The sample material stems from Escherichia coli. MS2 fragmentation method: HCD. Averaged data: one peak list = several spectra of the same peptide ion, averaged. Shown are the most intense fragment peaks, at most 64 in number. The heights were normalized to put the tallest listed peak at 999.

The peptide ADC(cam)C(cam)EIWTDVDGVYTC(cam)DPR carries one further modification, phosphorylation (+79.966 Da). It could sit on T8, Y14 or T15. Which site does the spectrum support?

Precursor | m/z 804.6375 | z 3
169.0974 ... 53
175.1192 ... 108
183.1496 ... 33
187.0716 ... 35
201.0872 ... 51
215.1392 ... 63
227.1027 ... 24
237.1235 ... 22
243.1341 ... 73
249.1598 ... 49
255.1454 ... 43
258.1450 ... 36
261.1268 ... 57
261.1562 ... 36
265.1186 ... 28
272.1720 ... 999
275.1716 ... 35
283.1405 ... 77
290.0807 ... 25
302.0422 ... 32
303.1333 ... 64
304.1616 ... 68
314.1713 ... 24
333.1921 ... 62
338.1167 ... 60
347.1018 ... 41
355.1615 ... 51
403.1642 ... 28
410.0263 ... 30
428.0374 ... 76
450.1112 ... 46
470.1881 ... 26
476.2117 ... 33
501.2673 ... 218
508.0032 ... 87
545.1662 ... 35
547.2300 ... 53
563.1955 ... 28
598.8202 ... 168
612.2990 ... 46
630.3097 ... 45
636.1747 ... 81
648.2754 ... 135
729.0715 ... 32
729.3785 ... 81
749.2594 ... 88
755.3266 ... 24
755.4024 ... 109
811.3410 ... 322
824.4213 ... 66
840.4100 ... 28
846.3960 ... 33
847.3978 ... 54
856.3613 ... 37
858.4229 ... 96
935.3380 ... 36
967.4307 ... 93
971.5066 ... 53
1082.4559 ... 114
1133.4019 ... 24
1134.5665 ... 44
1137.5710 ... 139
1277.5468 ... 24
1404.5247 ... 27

T8 is the modified position, so the peptide reads ADC(cam)C(cam)EIWT(ph)DVDGVYTC(cam)DPR. Agreement with y6 at 811.3410, y8 at 967.4307 and y9 at 1082.4559 is found for T8 but not for Y14. ion(s): y5 at 648.2754, y6 at 811.3410 and y9 at 1082.4559 | fits: T8 | does not fit: T15.

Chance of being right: 99%
Interpreted peaks:
y1: 175.1192
b2: 187.0716
internal EI-CO: 215.1392
internal YT-CO: 237.1235
internal EI: 243.1341
y2-NH3: 255.1454
internal YT: 265.1186
y2: 272.1720
internal C(cam)E: 290.0807
b3: 347.1018
internal C(cam)EI: 403.1642
internal C(cam)C(cam)E: 450.1112
y4: 547.2300
internal C(cam)C(cam)EI: 563.1955
b5: 636.1747
y5: 648.2754
b6: 749.2594
y6: 811.3410
b7: 935.3380
y8: 967.4307
y9: 1082.4559
b9-H3PO4: 1133.4019
b12-H3PO4: 1404.5247